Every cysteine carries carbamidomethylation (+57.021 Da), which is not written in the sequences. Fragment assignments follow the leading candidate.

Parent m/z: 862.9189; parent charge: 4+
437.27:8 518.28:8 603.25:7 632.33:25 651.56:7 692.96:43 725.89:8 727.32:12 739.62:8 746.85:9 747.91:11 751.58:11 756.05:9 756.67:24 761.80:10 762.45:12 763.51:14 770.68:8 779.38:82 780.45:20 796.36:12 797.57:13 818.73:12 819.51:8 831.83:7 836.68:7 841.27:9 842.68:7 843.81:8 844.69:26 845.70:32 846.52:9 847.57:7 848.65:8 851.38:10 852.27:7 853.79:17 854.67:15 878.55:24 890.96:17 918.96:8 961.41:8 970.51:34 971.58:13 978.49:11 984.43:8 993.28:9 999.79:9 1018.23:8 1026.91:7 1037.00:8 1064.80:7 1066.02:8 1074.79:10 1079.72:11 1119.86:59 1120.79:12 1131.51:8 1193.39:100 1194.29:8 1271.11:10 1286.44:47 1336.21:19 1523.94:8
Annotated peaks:
* 518.28 = y5+
* 632.33 = y6+
* 779.38 = y7+
* 878.55 = y8+
* 763.51 = y13++
* 993.28 = y17++
* 1074.79 = y18++
* 1037.00 = y27+++
* 651.56 = b13++
* 797.57 = b15++
* 1026.91 = b19++
* 1119.86 = b21++
* 746.85 = b21+++
* 1193.39 = b22++
* 1286.44 = b23++
* 890.96 = b24+++
* 1523.94 = b27++
* 762.45 = y7-NH3+
* 845.70 = b16-H2O++
* 1131.51 = b11+ or y19++
* 780.45 = y7+ M+1
Sequence: IAGVIDKDATFGIYENTDKGEFWVFNDNGGR, very strong, 99%
PTMs: none
Chemical formula: C155H226N40O50
Precursor error: +2.7 ppm
Backbone bonds with an ion: 13 of 30
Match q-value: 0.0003
Species: Bacillus subtilis
Measured neutral mass: 3447.646 Da
Residues whose order the peaks leave open: I1-V4, I5-I13, N16-D18, G20-E21, N28-R31

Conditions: Taxonomy: Bacillus subtilis subsp. subtilis str. 168. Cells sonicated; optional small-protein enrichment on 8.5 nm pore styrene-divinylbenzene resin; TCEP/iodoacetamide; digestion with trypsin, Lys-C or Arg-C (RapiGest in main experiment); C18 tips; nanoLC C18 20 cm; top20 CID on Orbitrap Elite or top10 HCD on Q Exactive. Digestion of the proteins employed trypsin. Fragmented by CID. The fragment scans are low resolution (about ±0.5 m/z).